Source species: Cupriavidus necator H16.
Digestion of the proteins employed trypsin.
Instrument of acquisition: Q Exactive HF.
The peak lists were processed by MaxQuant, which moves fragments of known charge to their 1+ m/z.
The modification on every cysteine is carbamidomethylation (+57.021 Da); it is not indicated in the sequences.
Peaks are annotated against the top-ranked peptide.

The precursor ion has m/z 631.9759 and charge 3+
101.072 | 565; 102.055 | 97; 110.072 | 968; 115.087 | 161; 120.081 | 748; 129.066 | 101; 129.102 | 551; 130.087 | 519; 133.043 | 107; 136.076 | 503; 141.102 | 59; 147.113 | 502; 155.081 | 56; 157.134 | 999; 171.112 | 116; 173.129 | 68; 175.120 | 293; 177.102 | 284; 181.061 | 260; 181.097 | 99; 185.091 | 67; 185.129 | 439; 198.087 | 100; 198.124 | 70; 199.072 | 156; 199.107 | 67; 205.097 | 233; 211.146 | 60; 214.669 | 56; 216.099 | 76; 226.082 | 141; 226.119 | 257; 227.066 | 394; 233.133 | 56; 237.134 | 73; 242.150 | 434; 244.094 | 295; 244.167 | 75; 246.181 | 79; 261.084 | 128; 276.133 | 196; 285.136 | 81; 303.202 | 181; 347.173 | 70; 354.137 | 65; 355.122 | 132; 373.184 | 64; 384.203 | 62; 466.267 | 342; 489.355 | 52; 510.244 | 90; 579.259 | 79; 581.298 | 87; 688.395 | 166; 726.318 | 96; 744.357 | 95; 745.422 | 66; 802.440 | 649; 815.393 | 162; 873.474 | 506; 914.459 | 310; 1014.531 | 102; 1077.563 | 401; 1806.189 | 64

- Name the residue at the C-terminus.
  K, that is, lysine.

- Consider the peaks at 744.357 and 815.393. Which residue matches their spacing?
  Taking the difference yields 71.036, in agreement with alanine (A), residue mass 71.037.

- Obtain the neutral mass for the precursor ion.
  Mass (neutral) 1892.906 Da, computed as (m/z − 1.00728) × 3.

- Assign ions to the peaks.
  101.072 a1, 110.072 imm H, 120.081 imm F, 129.102 y1-H2O, 130.087 y1-NH3, 136.076 imm Y, 147.113 y1, 171.112 VA internal, 198.124 QP-CO internal, 216.099 a2, 226.082 b2-H2O, 226.119 QP internal, 227.066 b2-NH3, 237.134 HV internal, 244.094 b2, 246.181 y2, 276.133 QF internal, 285.136 FH internal, 303.202 y3, 354.137 b3-H2O, 355.122 b3-NH3, 373.184 PQF internal, 384.203 FHV internal, 466.267 y4, 510.244 PQFH internal, 579.259 b5-H2O, 581.298 y5, 726.318 b6-H2O, 744.357 y6, 815.393 y7, 914.459 y8

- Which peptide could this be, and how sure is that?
  QDQPQFHVVAYDYGVK
Est. probability: 99%
Alternative assignments: none in contention

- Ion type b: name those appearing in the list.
  b2.

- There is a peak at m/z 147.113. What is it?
  m/z 147.113 = y1; the last residue (K), charge 1+.

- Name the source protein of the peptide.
  Carbamoyl phosphate synthase small chain (carA, Q0K8X8), residues 186 to 201.